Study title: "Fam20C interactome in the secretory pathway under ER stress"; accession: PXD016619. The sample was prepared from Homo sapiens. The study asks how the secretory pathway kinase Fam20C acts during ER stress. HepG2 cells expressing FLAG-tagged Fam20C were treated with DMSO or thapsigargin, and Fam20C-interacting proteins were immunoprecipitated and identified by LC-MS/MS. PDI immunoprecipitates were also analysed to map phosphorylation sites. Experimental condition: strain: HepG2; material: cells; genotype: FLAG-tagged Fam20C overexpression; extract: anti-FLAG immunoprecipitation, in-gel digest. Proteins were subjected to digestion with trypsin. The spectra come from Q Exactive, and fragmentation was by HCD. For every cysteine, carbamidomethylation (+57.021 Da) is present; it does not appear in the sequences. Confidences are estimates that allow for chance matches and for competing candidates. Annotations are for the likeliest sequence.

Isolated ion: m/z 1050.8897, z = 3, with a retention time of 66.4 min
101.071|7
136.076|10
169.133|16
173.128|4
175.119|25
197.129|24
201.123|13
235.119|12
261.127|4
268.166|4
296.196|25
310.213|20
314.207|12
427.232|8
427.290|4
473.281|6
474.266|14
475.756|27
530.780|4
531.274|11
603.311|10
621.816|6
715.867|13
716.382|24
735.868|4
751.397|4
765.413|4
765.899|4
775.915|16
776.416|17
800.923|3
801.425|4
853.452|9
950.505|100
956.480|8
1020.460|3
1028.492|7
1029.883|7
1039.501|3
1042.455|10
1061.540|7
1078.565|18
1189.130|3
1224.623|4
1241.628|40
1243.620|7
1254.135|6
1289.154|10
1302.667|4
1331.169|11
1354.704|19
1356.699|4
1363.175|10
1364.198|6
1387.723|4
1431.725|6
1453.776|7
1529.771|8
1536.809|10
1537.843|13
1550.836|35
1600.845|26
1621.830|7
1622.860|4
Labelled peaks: y1 +R (175.119) | y4 +ALD (474.266) | y5 +E (603.311) | y6 +L (716.382) | y7 +H (853.452) | y7²⁺ (427.232) | y8 +P (950.505) | y8²⁺ (475.756) | y9 +Q (1078.565) | y10 +Y (1241.628) | y11 +L (1354.704) | y12 +V (1453.776) | y13 +P (1550.836) | y13²⁺ (775.915) | y21²⁺ (1189.130) | y23²⁺ +AE (1289.154) | b2 +LS (201.123) | b3 +L (314.207) | b4 +L (427.290) | b12 (1302.667) | b13²⁺ +Q (715.867) | b14²⁺ +V (765.413) | b15 +A (1600.845) | b15²⁺ (800.923) | y9-NH3 (1061.540) | y9-H2O²⁺ (530.780) | y9-NH3²⁺ (531.274) | b3-H2O (296.196) | a2 (173.128) | int PV-CO (169.133) | int PV (197.129) | int PH (235.119) | int LM[+15.9949] (261.127) | int VAP (268.166) | int PVL (310.213) | Imm-Q (101.071) | Imm-Y (136.076) | y13²⁺+i (776.416) | b15²⁺+i (801.425)
Possible identities:
* LSLLM[+15.9949]AESLRGDQVAPVLYQPHLEALDR (high, 99%)
Modified residues: oxidation on M5
Formula: C139H228N38O43S
Calculated mass: 3149.6543 Da
Bond coverage: 19 of 27
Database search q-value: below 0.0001
Source protein: Extracellular serine/threonine protein kinase FAM20C (FAM20C, Q8IXL6)
Location: 521-548
Protein's organism: Homo sapiens
Measured neutral mass: 3149.647 Da
Order not fixed by the main ion series: L1-S2, A6-E7, S8-D12, A25-D27